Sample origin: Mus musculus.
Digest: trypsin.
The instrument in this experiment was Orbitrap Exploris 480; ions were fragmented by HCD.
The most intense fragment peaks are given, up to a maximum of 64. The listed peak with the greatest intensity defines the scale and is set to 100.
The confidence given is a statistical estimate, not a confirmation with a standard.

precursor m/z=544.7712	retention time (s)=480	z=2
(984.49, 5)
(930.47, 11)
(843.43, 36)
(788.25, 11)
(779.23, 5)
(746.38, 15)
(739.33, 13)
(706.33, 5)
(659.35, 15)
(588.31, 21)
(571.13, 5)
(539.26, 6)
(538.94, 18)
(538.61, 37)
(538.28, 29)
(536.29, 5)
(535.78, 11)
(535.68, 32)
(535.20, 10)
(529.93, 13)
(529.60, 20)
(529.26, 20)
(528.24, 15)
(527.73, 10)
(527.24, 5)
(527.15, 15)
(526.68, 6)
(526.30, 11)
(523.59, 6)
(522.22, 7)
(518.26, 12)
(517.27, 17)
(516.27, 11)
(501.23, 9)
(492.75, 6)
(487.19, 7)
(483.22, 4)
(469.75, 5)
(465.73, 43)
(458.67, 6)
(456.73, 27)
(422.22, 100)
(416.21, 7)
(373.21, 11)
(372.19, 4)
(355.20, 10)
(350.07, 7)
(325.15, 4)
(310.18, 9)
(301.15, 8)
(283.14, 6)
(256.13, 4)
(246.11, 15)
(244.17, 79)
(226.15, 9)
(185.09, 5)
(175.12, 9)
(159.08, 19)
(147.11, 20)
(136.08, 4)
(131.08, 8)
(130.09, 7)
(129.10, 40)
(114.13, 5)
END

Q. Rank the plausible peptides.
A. SASPSAAGGQQK [high, 99%]

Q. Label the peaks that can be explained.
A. 129.10 is y1-H2O, 130.09 is y1-NH3, 131.08 is a2, 147.11 is y1, 159.08 is b2, 246.11 is b3, 256.13 is internal ASP, 325.15 is b4-H2O, 422.22 is y9 2+, 456.73 is y10-H2O 2+, 465.73 is y10 2+, 483.22 is b6-H2O, 501.23 is b6, 517.27 is y5, 588.31 is y6, 659.35 is y7, 746.38 is y8, 843.43 is y9, 930.47 is y10

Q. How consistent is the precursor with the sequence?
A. +1.9 ppm, based on a calculated m/z of 544.7702.